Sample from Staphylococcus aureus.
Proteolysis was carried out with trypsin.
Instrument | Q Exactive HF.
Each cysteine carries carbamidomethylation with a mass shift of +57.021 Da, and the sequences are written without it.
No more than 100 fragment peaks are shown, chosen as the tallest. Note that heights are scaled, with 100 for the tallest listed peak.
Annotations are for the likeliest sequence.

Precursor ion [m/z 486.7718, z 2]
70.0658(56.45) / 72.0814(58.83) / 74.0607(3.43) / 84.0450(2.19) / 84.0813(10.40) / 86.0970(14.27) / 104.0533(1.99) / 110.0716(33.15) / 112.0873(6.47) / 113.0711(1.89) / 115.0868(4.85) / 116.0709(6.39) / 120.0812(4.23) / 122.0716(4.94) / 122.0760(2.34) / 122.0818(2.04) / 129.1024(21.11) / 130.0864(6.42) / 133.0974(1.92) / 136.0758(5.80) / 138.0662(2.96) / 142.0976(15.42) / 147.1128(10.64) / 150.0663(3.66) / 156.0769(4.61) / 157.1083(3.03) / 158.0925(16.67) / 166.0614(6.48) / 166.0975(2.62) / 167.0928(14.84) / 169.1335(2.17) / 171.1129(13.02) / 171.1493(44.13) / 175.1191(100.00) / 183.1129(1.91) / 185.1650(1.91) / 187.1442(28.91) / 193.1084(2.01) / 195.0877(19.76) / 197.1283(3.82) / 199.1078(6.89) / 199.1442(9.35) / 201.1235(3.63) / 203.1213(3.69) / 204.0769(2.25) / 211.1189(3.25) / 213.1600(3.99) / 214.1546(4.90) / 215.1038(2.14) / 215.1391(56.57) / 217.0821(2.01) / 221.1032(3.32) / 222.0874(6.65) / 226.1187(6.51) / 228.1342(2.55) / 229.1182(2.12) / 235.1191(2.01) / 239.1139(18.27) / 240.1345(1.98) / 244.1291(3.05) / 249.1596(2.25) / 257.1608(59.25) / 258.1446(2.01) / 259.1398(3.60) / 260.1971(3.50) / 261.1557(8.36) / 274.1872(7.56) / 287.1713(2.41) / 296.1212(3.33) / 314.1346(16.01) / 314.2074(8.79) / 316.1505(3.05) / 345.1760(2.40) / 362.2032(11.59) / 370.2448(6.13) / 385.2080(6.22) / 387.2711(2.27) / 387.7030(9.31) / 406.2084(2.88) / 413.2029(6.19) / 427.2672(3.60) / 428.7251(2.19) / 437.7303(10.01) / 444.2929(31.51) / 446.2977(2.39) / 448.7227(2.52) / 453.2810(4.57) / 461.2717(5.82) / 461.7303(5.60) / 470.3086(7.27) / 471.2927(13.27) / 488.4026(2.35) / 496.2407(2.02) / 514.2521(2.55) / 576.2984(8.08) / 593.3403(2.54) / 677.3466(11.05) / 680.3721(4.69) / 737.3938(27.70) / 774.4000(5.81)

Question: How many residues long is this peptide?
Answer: It has 9 residues.

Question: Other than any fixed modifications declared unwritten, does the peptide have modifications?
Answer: No modifications to list.

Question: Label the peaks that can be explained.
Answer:
y1 147.1128
y2 261.1557
y3 362.2032
y4 461.2717
y5 576.2984
y6 677.3466
y7 774.4000
y7++ 387.7030
b2 199.1442
y1-H2O 129.1024
y1-NH3 130.0864
y2-NH3 244.1291
y3-NH3 345.1760
y8-NH3++ 428.7251
a2 171.1493
int(PTD) 314.1346
int(TDV) 316.1505
int(VPTD) 413.2029
int(PTDVT) 514.2521
Imm-P 70.0658
Imm-V 72.0814
Imm-T 74.0607
Imm-K-NH3 84.0813

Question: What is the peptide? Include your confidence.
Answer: VVPTDVTNK
Est. probability: 99%

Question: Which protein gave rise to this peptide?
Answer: Uncharacterized oxidoreductase SAV2478 (SAV2478, Q99RF5), residues 57 to 65.

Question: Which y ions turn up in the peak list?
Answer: y1, y2, y3, y4, y5, y6 and y7.

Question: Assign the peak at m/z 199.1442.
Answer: The signal at m/z 199.1442 is annotated b2: the first 2 residues (VV), charge 1+.